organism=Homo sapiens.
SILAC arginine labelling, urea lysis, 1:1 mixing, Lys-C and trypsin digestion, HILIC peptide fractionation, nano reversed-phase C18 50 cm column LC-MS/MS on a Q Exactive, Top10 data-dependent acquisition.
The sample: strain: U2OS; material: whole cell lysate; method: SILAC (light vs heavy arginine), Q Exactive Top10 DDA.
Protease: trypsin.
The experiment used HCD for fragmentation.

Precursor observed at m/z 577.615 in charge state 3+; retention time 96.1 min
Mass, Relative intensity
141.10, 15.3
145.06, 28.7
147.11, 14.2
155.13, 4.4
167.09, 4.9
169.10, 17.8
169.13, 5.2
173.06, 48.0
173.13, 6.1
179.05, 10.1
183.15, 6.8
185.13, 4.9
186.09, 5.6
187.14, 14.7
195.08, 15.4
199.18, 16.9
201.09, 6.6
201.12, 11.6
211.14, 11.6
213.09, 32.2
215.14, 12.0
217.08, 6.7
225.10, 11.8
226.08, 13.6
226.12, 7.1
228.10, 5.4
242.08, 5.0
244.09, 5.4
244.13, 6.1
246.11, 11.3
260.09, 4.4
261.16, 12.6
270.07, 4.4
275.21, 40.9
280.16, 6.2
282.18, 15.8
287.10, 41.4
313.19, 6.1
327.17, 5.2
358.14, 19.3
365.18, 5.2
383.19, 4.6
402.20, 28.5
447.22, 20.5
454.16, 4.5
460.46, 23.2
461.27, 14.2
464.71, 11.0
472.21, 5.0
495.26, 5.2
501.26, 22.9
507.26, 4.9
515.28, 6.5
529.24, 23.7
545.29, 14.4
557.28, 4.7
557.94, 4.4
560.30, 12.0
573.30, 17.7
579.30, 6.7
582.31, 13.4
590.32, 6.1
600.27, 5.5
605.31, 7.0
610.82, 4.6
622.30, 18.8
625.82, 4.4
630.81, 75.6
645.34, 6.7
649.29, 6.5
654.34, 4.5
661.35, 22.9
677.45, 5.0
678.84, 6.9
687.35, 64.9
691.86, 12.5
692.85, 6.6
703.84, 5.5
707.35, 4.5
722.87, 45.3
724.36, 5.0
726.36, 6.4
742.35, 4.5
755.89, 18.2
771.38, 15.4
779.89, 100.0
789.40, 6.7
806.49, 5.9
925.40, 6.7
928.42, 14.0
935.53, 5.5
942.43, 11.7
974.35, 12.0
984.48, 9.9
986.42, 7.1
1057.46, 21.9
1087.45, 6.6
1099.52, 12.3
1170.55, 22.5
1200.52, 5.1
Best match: [Carbamyl]-ENAIDRAEQAEADKK
Confidence: about even, 50%
Next best: [Carbamyl]-ENALDRAEQAEADKK, about even, 50%
The sequence fits with Ile and with Leu.
Neutral mass: 1729.823 Da
Explained peaks (first sequence): 147.11 -> y1 +K; 275.21 -> y2 +K; 461.27 -> y4 +AD; 590.32 -> y5 +E; 661.35 -> y6 +A; 789.40 -> y7 +Q; 573.30 -> y10(2+) +RAE; 630.81 -> y11(2+) +D; 687.35 -> y12(2+) +I; 722.87 -> y13(2+) +A; 779.89 -> y14(2+) +N; 173.06 -> b1 +[Carbamyl]-E; 287.10 -> b2 +N; 358.14 -> b3 +A; 742.35 -> b6 +IDR; 942.43 -> b8 +AE; 622.30 -> y11-17(2+); 678.84 -> y12-17(2+); 771.38 -> y14-17(2+); 270.07 -> b2-17; 925.40 -> b8-17; 145.06 -> a1; 185.13 -> int AI; 186.09 -> int NA; 201.09 -> int AE; 244.13 -> int DK; 472.21 -> int DRAE